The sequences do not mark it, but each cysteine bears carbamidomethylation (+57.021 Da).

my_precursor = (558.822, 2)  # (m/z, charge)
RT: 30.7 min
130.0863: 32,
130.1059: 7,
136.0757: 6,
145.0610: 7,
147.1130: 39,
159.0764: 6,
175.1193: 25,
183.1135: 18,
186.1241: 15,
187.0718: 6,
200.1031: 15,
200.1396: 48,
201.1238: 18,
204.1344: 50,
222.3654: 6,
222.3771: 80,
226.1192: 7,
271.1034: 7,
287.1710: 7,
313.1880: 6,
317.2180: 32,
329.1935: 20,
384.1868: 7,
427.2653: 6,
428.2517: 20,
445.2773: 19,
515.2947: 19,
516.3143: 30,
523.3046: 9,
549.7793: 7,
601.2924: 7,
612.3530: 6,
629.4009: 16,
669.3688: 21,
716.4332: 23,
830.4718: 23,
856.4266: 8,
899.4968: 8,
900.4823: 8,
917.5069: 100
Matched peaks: 130.0863 y1-NH3, 147.1130 y1, 183.1135 b2-NH3, 186.1241 y2-H2O, 200.1031 internal AQ, 200.1396 b2, 201.1238 internal SL, 204.1344 y2, 287.1710 b3, 313.1880 internal LAQ, 317.2180 y3, 384.1868 b4-NH3, 427.2653 y4-H2O, 428.2517 y4-NH3, 445.2773 y4, 516.3143 y5, 523.3046 y10 2+, 629.4009 y6, 716.4332 y7, 830.4718 y8, 899.4968 y9-H2O, 900.4823 y9-NH3, 917.5069 y9
Candidate: AKSNSLAQLGK
Est. probability: 99%
Molecular formula: C47H85N15O16
Calculated monoisotopic mass: 1115.6299 Da
Share of listed intensity explained: 69%
Backbone bonds with an ion: 10 of 10
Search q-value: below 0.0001
Observed mass: 1115.629 Da
Order not fixed by the main ion series: none

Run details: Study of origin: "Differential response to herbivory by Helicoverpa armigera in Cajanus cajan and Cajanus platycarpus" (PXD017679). Material from Cajanus cajan was analysed. Sample conditions: material: leaf. The enzyme used for digestion was trypsin. MS used: Q Exactive HF.